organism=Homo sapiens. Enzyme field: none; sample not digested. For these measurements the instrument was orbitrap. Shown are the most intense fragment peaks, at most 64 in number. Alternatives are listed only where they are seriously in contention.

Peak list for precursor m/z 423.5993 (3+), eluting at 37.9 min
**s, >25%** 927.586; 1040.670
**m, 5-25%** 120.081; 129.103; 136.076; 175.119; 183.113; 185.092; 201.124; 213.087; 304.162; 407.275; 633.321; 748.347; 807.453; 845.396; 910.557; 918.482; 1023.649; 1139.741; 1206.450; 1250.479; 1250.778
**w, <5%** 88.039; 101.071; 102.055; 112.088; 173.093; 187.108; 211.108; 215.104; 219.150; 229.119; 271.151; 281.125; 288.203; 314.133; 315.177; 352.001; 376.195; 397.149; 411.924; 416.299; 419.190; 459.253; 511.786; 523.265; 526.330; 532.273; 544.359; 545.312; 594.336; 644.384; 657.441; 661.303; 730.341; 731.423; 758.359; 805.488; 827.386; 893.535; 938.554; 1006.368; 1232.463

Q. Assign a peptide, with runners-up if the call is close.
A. EVINRIQKLR (confidence 0.99)

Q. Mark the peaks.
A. y8 = 1040.67; y7 = 927.59; y7-NH3 = 910.56; y8-NH3 = 1023.65; y1 = 175.12; a2 = 201.12; y9 = 1139.74; y6^2 = 407.28; y3 = 416.30; y4 = 544.36; a1 = 102.06; b5-H2O = 594.34; y5 = 657.44; b2-H2O = 211.11; imm(Q) = 101.07; y2 = 288.20; internal NR = 271.15; imm(R-NH3) = 112.09; b2 = 229.12

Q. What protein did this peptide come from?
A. Isoleucine--tRNA ligase, cytoplasmic (IARS1, P41252), residues 989 to 998.